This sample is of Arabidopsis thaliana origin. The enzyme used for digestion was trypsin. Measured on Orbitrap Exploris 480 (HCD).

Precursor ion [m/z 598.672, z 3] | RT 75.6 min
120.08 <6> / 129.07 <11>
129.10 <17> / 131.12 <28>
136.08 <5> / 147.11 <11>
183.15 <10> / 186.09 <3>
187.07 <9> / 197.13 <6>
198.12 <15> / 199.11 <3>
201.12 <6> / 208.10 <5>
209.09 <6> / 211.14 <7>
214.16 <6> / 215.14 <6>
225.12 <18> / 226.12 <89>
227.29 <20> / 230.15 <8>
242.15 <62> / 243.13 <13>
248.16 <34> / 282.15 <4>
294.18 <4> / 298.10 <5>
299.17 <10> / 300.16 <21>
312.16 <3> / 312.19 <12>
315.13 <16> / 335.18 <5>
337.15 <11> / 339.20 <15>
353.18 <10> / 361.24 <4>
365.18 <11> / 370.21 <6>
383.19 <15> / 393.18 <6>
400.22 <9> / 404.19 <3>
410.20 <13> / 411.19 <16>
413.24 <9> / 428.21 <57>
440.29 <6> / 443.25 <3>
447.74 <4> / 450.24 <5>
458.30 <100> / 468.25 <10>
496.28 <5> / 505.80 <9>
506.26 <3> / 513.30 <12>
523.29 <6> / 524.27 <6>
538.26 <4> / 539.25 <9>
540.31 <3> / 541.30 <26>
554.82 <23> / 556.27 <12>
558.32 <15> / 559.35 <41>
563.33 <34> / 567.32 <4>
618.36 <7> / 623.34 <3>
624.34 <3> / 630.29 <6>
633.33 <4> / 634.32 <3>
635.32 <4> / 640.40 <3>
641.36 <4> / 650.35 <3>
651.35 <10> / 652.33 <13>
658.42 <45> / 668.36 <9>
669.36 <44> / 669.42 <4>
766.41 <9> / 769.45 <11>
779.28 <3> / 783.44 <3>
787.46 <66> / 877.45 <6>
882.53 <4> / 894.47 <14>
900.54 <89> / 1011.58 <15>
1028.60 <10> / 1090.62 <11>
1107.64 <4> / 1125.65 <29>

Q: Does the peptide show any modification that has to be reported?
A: The answer is no.

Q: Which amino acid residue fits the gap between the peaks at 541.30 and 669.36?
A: The gap comes to 128.06. The residue that fits is glutamine (Q), residue mass 128.06.

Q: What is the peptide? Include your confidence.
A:
1. LQGEIQPQLEVTPITK (near certain)

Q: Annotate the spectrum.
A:
| m/z | ion |
|---|---|
| 147.11 | y(1) |
| 248.16 | y(2) |
| 361.24 | y(3) |
| 458.30 | y(4) |
| 559.35 | y(5) |
| 658.42 | y(6) |
| 787.46 | y(7) |
| 900.54 | y(8) |
| 1028.60 | y(9) |
| 1125.65 | y(10) |
| 563.33 | y(10) 2+ |
| 242.15 | b(2) |
| 299.17 | b(3) |
| 428.21 | b(4) |
| 541.30 | b(5) |
| 669.36 | b(6) |
| 766.41 | b(7) |
| 894.47 | b(8) |
| 129.10 | y(1)-H2O |
| 230.15 | y(2)-H2O |
| 440.29 | y(4)-H2O |
| 640.40 | y(6)-H2O |
| 769.45 | y(7)-H2O |
| 882.53 | y(8)-H2O |
| 1011.58 | y(9)-NH3 |
| 505.80 | y(9)-H2O 2+ |
| 1107.64 | y(10)-H2O |
| 554.82 | y(10)-NH3 2+ |
| 618.36 | y(11)-H2O 2+ |
| 225.12 | b(2)-NH3 |
| 282.15 | b(3)-NH3 |
| 410.20 | b(4)-H2O |
| 411.19 | b(4)-NH3 |
| 523.29 | b(5)-H2O |
| 524.27 | b(5)-NH3 |
| 651.35 | b(6)-H2O |
| 652.33 | b(6)-NH3 |
| 877.45 | b(8)-NH3 |
| 214.16 | a(2) |
| 400.22 | a(4) |
| 513.30 | a(5) |
| 641.36 | a(6) |
| 183.15 | internal PI-CO |
| 186.09 | internal QG |
| 187.07 | internal GE |
| 197.13 | internal IT-H2O |
| 198.12 | internal QP-CO |
| 199.11 | internal TP |
| 201.12 | internal VT |
| 211.14 | internal PI |
| 215.14 | internal IT |
| 226.12 | internal QP |
| 243.13 | internal EI |
| 294.18 | internal TPI-H2O |
| 300.16 | internal GEI |
| 312.19 | internal TPI |
| 315.13 | internal QGE |
| 339.20 | internal IQP |
| 413.24 | internal TPIT |
| 443.25 | internal LEVT |
| 468.25 | internal EIQP |
| 567.32 | internal PQLEV |
| 668.36 | internal PQLEVT |

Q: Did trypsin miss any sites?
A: Missed cleavages: none.

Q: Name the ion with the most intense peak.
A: m/z 458.30 is due to y(4), that is, the last 4 residues (PITK), charge 1+.

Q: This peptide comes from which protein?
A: Varicose-related protein (VCR, Q9LTT9), residues 160 to 175; it is shared, with other genes numbering 7.

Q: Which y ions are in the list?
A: y1, y2, y3, y4, y5, y6, y7, y8, y9 and y10.